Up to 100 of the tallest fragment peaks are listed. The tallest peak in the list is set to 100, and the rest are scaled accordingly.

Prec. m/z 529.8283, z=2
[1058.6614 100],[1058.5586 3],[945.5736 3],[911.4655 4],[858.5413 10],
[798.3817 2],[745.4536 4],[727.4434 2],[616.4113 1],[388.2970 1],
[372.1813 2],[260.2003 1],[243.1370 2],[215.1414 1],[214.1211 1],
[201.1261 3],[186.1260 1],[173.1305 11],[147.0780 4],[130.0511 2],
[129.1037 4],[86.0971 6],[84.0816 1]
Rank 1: ISLELDKKI (confidence 65%) or LSLIDEKLK (confidence 15%) or SILEEVKKL (confidence 10%)
Another sequence also explains some of the peaks.
Explained peaks under the best match:
84.08  K-17 immonium
86.10  L/I immonium
173.13  a2
201.13  b2
260.20  y2
388.30  y3
616.41  y5
727.44  y6-18
745.45  y6
858.54  y7
945.57  y8
1058.66  precursor

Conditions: This one is from Homo sapiens. Sample conditions: run type: fraction series; strain: SK-N-MC expressing HLA-A*02:01; material: cells; health: Ewing sarcoma; treatment: untreated; extract: HLA class I peptides (bb7.2 immunoprecipitation); fraction: 6. Enzyme field: none; sample not digested. The measurements were made on Orbitrap Fusion.